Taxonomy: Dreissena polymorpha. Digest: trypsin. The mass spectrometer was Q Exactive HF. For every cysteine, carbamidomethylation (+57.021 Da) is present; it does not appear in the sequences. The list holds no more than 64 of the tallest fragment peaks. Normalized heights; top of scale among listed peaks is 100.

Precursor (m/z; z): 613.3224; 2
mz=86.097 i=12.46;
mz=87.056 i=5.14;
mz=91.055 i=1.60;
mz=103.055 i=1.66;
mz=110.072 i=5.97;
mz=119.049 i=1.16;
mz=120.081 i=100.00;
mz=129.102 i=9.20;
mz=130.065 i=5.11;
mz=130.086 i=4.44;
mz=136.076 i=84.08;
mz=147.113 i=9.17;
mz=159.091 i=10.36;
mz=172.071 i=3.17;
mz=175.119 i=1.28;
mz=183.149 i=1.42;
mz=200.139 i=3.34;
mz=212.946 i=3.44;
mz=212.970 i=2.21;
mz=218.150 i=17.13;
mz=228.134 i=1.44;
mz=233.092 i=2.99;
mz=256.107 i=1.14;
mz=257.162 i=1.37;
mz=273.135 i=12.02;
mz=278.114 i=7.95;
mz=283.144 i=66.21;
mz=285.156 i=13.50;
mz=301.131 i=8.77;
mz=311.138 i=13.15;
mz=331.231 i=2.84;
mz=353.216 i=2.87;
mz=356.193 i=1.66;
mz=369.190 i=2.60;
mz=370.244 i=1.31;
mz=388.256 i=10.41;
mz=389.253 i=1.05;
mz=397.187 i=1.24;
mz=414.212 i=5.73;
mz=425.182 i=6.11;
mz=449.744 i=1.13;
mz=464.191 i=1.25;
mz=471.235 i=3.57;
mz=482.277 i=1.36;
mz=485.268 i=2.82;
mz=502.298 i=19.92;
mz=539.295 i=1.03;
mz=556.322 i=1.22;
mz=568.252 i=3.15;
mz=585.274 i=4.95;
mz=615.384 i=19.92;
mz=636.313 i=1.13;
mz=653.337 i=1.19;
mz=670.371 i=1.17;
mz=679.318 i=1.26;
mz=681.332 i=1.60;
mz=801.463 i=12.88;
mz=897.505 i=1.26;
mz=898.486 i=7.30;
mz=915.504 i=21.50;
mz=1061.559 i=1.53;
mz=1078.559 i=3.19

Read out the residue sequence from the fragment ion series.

Precursor neutral mass is 1224.630 Da (m/z 613.3224, charge state 2+).

y fragments, read from the C-terminus, starting with one water and one proton (19.018):
y1 147.113: +128.095 = K
y2 218.150: +71.037 = A
y3 331.231: +113.081 = L/I
y4 388.256: +57.025 = G
y5 502.298: +114.042 = N
y6 615.384: +113.086 = L/I
y7 801.463: +186.079 = W
y8 915.504: +114.041 = N
y9 1078.559: +163.055 = Y
From the end of the y ladder to the whole peptide (MH+): 147.08 = F

Reading from the N-terminal end, the b series starts at a proton (1.007):
b2 311.138: +310.131 = a gap consistent with F + Y
b3 425.182: +114.044 = N

Sequence matched: FYNWINGIAK (theoretical mass 1224.629 Da). The ladders do not distinguish L from I.

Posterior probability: 0.99
Peaks accounted for:
* 86.097 = imm L/I
* 87.056 = imm N
* 120.081 = imm F
* 129.102 = y1-H2O
* 130.086 = y1-NH3
* 136.076 = imm Y
* 147.113 = y1
* 159.091 = imm W
* 172.071 = NG internal
* 200.139 = y2-H2O
* 218.150 = y2
* 228.134 = IN internal
* 273.135 = NW-CO internal
* 278.114 = YN internal
* 283.144 = a2
* 285.156 = ING internal
* 301.131 = NW internal
* 311.138 = b2
* 331.231 = y3
* 356.193 = NGIA internal
* 370.244 = y4-H2O
* 388.256 = y4
* 397.187 = a3
* 414.212 = NWI internal
* 425.182 = b3
* 449.744 = y8-NH3++
* 464.191 = YNW internal
* 471.235 = WING internal
* 485.268 = y5-NH3
* 502.298 = y5
* 615.384 = y6
* 801.463 = y7
* 898.486 = y8-NH3
* 915.504 = y8
* 1078.559 = y9